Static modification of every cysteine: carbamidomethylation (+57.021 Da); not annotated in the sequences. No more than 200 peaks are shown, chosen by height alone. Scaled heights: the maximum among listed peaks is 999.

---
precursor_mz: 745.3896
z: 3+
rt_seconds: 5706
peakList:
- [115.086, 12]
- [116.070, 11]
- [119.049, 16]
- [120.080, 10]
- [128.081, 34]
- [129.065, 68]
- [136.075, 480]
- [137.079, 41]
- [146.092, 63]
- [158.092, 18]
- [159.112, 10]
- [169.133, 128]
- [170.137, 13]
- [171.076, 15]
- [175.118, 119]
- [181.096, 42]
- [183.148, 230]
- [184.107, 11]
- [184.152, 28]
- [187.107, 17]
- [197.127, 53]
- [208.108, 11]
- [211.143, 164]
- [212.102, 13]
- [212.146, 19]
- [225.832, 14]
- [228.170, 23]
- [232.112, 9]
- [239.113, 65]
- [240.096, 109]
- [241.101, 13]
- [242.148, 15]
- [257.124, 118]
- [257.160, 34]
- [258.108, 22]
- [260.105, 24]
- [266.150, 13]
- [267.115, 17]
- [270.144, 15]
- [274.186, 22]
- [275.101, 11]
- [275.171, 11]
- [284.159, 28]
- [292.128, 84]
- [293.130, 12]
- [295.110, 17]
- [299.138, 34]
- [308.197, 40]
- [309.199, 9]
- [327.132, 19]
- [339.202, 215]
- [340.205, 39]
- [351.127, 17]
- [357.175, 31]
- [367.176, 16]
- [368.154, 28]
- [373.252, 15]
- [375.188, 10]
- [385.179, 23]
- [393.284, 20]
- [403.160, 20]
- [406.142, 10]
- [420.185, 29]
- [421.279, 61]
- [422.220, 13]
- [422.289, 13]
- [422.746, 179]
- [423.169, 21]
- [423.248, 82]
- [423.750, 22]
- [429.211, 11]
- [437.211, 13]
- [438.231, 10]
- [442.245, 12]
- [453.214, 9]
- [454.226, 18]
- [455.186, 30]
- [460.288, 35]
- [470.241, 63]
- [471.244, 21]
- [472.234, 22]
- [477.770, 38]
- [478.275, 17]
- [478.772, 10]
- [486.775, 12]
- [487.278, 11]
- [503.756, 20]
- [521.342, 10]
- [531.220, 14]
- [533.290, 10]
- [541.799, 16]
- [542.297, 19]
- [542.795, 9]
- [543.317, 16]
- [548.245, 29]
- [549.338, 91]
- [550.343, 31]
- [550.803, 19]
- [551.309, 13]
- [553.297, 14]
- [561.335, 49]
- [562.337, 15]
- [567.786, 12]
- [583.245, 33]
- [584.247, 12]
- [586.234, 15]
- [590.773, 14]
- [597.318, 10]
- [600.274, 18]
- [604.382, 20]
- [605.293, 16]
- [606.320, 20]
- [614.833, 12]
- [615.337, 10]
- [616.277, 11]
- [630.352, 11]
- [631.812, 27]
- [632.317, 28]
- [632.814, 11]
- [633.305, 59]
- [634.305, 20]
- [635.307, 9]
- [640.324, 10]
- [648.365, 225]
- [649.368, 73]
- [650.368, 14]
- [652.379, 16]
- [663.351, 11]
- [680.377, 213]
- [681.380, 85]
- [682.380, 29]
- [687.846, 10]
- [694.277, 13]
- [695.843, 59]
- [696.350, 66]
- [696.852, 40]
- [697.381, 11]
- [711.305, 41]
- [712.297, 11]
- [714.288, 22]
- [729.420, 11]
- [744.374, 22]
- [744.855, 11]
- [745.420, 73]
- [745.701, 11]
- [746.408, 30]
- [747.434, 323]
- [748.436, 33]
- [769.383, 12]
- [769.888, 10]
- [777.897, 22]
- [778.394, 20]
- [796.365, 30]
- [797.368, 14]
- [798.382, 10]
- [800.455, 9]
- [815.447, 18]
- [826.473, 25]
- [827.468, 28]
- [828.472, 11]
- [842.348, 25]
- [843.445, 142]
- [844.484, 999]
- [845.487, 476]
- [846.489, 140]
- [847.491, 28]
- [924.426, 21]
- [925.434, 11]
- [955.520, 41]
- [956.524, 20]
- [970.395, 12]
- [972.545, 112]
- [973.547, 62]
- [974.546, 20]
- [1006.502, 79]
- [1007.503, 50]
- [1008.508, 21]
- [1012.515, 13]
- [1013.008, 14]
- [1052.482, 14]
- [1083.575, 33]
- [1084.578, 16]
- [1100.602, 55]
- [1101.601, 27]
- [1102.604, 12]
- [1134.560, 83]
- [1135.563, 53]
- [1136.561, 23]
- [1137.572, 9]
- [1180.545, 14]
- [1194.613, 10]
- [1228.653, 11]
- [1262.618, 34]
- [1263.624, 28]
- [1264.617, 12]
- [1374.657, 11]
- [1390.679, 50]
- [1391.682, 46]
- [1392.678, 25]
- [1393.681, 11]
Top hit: PLPIQMYYQQQPVSTSVVR, 0.99
PTMs: none
Molecular formula: C101H160N26O29S
Error: -4.3 ppm
Bonds covered: 17 of 18
Taxon: Homo sapiens
Precursor neutral mass: 2233.147 Da
Order not fixed by the main ion series: P1-L2
Explained peaks: 175.118 is y1 +R, 274.186 is y2 +V, 373.252 is y3 +V, 460.288 is y4 +S, 561.335 is y5 +T, 648.365 is y6 +S, 747.434 is y7 +V, 844.484 is y8 +P, 422.746 is y8 2+, 972.545 is y9 +Q, 486.775 is y9 2+, 1100.602 is y10 +Q, 550.803 is y10 2+, 1228.653 is y11 +Q, 614.833 is y11 2+, 777.897 is y13 2+ +YY, 1012.515 is y17 2+, 211.143 is b2 +PL, 308.197 is b3 +P, 421.279 is b4 +I, 549.338 is b5 +Q, 680.377 is b6 +M, 843.445 is b7 +Y, 1006.502 is b8 +Y, 1134.560 is b9 +Q, 1262.618 is b10 +Q, 1390.679 is b11 +Q, 158.092 is y1-NH3, 257.160 is y2-NH3, 543.317 is y5-H2O, 630.352 is y6-H2O, 729.420 is y7-H2O, 826.473 is y8-H2O, 955.520 is y9-NH3, 477.770 is y9-H2O 2+, 1083.575 is y10-NH3, 541.799 is y10-H2O 2+, 606.320 is y11-NH3 2+, 687.846 is y12-NH3 2+, 769.383 is y13-NH3 2+, 663.351 is b6-NH3, 183.148 is a2, 393.284 is a4, 521.342 is a5, 652.379 is a6, 815.447 is a7, 159.112 is int(VS-CO), 169.133 is int(PV-CO), 187.107 is int(VS), 197.127 is int(PV), 232.112 is int(QM-CO), 242.148 is int(IQ), 257.124 is int(QQ), 260.105 is int(QM), 266.150 is int(PVS-H2O), 267.115 is int(MY-CO), 284.159 is int(PVS), 292.128 is int(YQ), 295.110 is int(MY), 299.138 is int(YY-CO), 327.132 is int(YY), 339.202 is int(PIQ), 375.188 is int(VSTS), 385.179 is int(QQQ), 420.185 is int(YQQ), 423.169 is int(QMY), 470.241 is int(PIQM), 548.245 is int(YQQQ), 583.245 is int(YYQQ), 586.234 is int(QMYY), 633.305 is int(PIQMY), 796.365 is int(PIQMYY), 136.075 is imm. Y, 137.079 is imm. Y isotope, 170.137 is int(PV-CO) isotope, 184.152 is a2 isotope, 212.146 is b2 isotope, 293.130 is int(YQ) isotope, 309.199 is b3 isotope, 340.205 is int(PIQ) isotope, 423.248 is y8 2+ isotope, 423.750 is y8 2+ 2nd isotope, 471.244 is int(PIQM) isotope, 478.275 is y9-H2O 2+ isotope, 478.772 is y9-H2O 2+ 2nd isotope, 487.278 is y9 2+ isotope, 542.297 is y10-H2O 2+ isotope, 542.795 is y10-H2O 2+ 2nd isotope, 550.343 is b5 isotope, 551.309 is y10 2+ isotope, 562.337 is y5 isotope, 584.247 is int(YYQQ) isotope, 615.337 is y11 2+ isotope, 634.305 is int(PIQMY) isotope, 635.307 is int(PIQMY) 2nd isotope, 649.368 is y6 isotope, 650.368 is y6 2nd isotope, 681.380 is b6 isotope, 682.380 is b6 2nd isotope, 748.436 is y7 isotope, 769.888 is y13-NH3 2+ isotope, 778.394 is y13 2+ isotope, 797.368 is int(PIQMYY) isotope, 845.487 is y8 isotope, 846.489 is y8 2nd isotope, 847.491 is y8 3rd isotope, 956.524 is y9-NH3 isotope, 973.547 is y9 isotope, 974.546 is y9 2nd isotope, 1007.503 is b8 isotope, 1008.508 is b8 2nd isotope, 1013.008 is y17 2+ isotope, 1084.578 is y10-NH3 isotope, 1101.601 is y10 isotope, 1102.604 is y10 2nd isotope, 1135.563 is b9 isotope, 1136.561 is b9 2nd isotope, 1137.572 is b9 3rd isotope, 1263.624 is b10 isotope, 1264.617 is b10 2nd isotope, 1391.682 is b11 isotope, 1392.678 is b11 2nd isotope, 1393.681 is b11 3rd isotope

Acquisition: Material from Homo sapiens was analysed. Recorded for this sample: strain: Expi293F; material: purified recombinant PBAF complex bound to acetylated nucleosome; treatment: DSS cross-linking with ADP-BeF3. Enzyme used for proteolysis: trypsin. Fragment spectra were generated by HCD and measured on Q Exactive.